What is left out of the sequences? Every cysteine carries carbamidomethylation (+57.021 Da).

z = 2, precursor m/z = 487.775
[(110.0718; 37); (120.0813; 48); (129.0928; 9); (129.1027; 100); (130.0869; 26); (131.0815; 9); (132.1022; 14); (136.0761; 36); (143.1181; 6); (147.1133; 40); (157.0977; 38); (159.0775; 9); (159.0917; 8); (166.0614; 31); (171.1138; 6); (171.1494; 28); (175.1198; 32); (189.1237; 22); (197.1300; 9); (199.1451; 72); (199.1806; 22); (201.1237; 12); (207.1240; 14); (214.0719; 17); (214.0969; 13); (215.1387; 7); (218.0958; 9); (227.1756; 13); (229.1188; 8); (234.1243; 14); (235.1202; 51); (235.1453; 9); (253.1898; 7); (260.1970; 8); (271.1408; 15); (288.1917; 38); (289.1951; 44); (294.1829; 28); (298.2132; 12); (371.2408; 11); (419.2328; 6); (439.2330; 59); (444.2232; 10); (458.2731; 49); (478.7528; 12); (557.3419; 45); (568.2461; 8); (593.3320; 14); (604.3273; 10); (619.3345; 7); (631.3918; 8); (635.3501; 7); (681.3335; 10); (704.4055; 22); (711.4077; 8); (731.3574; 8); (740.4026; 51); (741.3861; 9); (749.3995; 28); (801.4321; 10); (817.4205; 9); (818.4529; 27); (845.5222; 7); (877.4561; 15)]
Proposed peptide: GVNFVSPVR
Match confidence: high, 99%
Formula: C44H71N13O12
Theoretical neutral mass: 973.5345 Da
Explained intensity: 29%
Bonds covered: 6 of 8
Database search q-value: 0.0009
From protein: Dipeptidyl peptidase 1 (ctsc, Q6P2V1)
Protein's organism: Danio rerio
Termini: one end was not made by the enzyme
Order not shown by the fragments: G1-V2, P7-V8
Ions assigned: y1+ (175.1198); y3+ (371.2408); y4+ (458.2731); y5+ (557.3419); y6+ (704.4055); y7+ (818.4529); b2+ (157.0977); b3+ (271.1408); y7-NH3+ (801.4321); a2+ (129.1027); imm. F (120.0813)

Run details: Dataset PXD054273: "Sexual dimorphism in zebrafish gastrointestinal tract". The sample was sourced from Danio rerio. The sample: material: gastrointestinal tract. The peptides come from proteins digested with trypsin. Acquisition: HCD on Q Exactive HF.